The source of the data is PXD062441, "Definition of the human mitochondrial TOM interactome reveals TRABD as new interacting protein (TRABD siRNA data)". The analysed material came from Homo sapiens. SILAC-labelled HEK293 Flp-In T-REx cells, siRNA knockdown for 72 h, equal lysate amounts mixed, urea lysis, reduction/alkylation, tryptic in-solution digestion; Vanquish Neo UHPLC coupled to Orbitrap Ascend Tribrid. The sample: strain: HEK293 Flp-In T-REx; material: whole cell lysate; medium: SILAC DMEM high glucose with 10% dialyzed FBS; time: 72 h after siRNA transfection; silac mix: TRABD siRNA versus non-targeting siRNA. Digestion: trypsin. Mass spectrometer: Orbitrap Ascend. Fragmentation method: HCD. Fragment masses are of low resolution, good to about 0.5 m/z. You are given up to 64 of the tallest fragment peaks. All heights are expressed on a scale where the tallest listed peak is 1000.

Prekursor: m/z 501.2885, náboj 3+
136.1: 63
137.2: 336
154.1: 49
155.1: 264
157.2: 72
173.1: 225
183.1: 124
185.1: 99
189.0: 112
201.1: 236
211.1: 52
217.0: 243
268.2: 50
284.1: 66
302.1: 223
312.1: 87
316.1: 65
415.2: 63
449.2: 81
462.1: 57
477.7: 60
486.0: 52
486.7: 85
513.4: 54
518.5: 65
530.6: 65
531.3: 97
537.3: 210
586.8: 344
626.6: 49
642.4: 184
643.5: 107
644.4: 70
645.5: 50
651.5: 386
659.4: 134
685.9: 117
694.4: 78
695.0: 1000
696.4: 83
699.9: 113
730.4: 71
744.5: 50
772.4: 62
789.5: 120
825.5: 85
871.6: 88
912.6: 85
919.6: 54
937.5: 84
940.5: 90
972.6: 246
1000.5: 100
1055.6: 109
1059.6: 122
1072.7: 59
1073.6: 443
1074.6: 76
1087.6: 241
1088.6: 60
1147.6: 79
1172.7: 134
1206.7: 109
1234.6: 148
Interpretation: LSEVTFR(+10.01)PLFFK(+8.01), probability 0.99
Chemical formula: C61[13C]12H110N10[15N]6O17
Calculated monoisotopic mass: 1500.8460 Da
Error: -1.5 ppm
Cleavages seen: 11 of 11
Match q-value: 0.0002
Taxon: Homo sapiens
Peak identities:
  137.2 y1-H2O
  155.1 y1
  173.1 a2
  183.1 b2-H2O
  201.1 b2
  284.1 y2-H2O
  302.1 y2
  312.1 b3-H2O
  449.2 y3
  486.7 y7^2+
  537.3 y8^2+
  586.8 y9^2+
  642.4 y5-NH3 or y10-H2O^2+
  651.5 y10^2+
  659.4 y5
  685.9 y11-H2O^2+
  695.0 y11^2+
  825.5 y6
  940.5 b8
  972.6 y7
  1055.6 y8-H2O
  1073.6 y8
  1074.6 y8 13C
  1172.7 y9